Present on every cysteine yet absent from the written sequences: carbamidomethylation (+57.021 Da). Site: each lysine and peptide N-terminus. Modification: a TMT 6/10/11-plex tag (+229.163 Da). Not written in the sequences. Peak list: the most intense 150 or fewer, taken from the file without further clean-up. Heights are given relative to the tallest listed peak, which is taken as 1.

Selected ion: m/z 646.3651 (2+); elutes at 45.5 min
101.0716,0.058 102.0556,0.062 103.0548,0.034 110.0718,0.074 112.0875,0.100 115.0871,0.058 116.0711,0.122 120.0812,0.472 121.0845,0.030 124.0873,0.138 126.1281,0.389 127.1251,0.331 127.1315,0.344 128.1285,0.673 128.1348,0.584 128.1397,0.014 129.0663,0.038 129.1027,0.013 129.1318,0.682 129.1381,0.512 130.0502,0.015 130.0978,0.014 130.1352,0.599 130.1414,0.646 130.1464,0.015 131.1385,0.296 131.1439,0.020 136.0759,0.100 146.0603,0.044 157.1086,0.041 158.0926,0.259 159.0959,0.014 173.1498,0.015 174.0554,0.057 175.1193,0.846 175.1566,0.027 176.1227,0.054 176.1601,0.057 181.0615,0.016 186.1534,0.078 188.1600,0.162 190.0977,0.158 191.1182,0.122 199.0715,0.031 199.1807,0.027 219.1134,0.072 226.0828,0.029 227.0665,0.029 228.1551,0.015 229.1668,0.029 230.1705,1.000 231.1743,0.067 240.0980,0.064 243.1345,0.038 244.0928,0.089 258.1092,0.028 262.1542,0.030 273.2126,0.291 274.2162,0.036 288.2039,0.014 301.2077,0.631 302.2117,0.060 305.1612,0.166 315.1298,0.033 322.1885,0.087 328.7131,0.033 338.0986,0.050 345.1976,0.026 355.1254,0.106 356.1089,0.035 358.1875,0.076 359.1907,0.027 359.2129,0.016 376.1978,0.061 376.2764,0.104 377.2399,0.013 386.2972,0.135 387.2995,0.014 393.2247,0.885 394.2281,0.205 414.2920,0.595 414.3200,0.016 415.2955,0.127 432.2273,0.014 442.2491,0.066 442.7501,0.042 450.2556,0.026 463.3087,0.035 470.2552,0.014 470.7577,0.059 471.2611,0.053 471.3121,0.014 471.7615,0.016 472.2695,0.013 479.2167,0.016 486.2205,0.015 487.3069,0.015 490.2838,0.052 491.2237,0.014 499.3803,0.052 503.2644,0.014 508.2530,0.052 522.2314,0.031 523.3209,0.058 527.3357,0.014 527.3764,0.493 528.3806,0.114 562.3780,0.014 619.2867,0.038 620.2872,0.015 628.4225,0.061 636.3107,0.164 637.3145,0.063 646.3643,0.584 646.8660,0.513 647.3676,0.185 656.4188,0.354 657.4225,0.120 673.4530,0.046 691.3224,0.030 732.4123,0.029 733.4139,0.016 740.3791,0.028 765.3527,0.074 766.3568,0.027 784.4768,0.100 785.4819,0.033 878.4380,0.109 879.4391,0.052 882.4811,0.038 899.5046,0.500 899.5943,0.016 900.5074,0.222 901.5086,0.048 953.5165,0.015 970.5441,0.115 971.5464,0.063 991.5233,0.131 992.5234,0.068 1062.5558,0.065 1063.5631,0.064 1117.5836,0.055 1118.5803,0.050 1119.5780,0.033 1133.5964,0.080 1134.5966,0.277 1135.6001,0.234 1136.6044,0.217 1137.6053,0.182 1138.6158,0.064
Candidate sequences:
#1 ALLEQDAFR (prob. 0.99)
Modifications: only the fixed ones
Chemical formula: C55[13C]4H95N14[15N]O17
Precursor mass error: +1.7 ppm
Intensity explained: 80%
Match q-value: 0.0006
Order not fixed by the main ion series: none
Interpreted peaks: tag ion (230.1705) | y3 (393.2247) | y1 (175.1193) | reporter (129.1318) | reporter (128.1285) | reporter (130.1414) | b1 (301.2077) | reporter (130.1352) | b2 (414.2920) | reporter (128.1348) | p^2 (646.3643) | p^2 iso1 (646.8660) | reporter (129.1381) | b6 (899.5046) | b3 (527.3764) | imm F (120.0812) | reporter (126.1281) | b4 (656.4188) | reporter (127.1315) | reporter (127.1251) | reporter (131.1385) | a1 (273.2126) | y1-17 (158.0926) | b6 iso1 (900.5074) | y3 iso1 (394.2281) | p^2 iso2 (647.3676) | y2-17 (305.1612) | y5 (636.3107) | a2 (386.2972) | y8 (991.5233) | b2 iso1 (415.2955) | AF-28 internal (191.1182) | b4 iso1 (657.4225) | b7 (970.5441) | b3 iso1 (528.3806) | y7 (878.4380) | b5 (784.4768) | imm R-17 (112.0875) | QD internal (244.0928) | y2 (322.1885) | y6 (765.3527) | AF internal (219.1134) | y8 iso1 (992.5234) | tag ion iso1 (231.1743) | EQ-18 internal (240.0980) | y5 iso1 (637.3145) | b7 iso1 (971.5464) | imm E (102.0556) | y3-17 (376.1978) | a4 (628.4225) | b1 iso1 (302.2117) | imm Q (101.0716) | y1 iso1 (176.1227) | y4 (508.2530) | a3 (499.3803) | y7 iso1 (879.4391) | b6 iso2 (901.5086) | y1-18 (157.1086) | LE internal (243.1345) | b6-17 (882.4811) | y5-17 (619.2867) | a1 iso1 (274.2162) | QDA internal (315.1298) | b5 iso1 (785.4819) | imm F iso1 (121.0845) | EQ internal (258.1092) | y6 iso1 (766.3568) | reporter (131.1439) | LEQD internal (486.2205) | y5-17 iso1 (620.2872) | b7-17 (953.5165) | reporter (130.1464) | y4-17 (491.2237) | y1-17 iso1 (159.0959) | a2 iso1 (387.2995) | reporter (128.1397)

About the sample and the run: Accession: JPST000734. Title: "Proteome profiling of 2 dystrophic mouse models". Origin (species): Mus musculus. The sample: strain: C57BL/6 background; material: tibialis anterior muscle; health: mixed: healthy and Duchenne muscular dystrophy models; time: 16 weeks of age; multiplexed genotypes: wild type, mdx, mdx52 (3 mice each); fraction: IEF fraction 38. The protein sample was treated with trypsin for digestion. Data were collected with HCD fragmentation on Q Exactive.